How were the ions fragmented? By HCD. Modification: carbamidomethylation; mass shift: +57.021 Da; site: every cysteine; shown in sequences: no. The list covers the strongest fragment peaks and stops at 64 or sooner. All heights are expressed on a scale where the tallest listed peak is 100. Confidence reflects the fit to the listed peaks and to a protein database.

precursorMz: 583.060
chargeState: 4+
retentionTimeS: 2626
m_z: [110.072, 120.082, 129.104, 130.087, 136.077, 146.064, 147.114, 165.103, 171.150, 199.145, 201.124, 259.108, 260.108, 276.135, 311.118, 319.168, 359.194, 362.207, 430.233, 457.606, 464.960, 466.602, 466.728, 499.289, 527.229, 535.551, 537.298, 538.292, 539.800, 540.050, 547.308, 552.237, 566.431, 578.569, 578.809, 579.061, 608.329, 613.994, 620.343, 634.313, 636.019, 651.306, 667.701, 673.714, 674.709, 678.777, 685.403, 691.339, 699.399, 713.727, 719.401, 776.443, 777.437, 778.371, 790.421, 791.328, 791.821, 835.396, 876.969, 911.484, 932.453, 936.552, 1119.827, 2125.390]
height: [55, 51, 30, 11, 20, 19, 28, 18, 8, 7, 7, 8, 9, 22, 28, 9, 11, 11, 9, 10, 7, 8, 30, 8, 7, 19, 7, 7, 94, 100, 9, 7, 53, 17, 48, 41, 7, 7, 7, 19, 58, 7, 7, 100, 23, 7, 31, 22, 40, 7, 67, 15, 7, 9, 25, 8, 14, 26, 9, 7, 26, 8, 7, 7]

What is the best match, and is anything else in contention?
[+42.0106]-MHLGRLPSRPPLPGSGGSQSGAK (high)

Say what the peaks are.
ion	m/z
y_1	147.114
y_4	362.207
y_7	634.313
y_8	691.339
y_9	778.371
y_10	835.396
y_11	932.453
y_11++	466.728
y_17++	790.421
y_20+++	636.019
y_21+++	673.714
y_22+++	719.401
y_22++++	539.800
b_2	311.118
b_5++	319.168
b_12++	699.399
b_12+++	466.602
b_14++	776.443
b_17++	876.969
b_18+++	613.994
y_1-H2O	129.104
y_1-NH3	130.087
y_2-NH3	201.124
b_9-NH3++	537.298
b_18-H2O++	911.484
a_1	146.064
p-H2O++++	578.569
p-NH3++++	578.809
imm H	110.072
y_22++++ isotope	540.050
p-NH3++++ isotope	579.061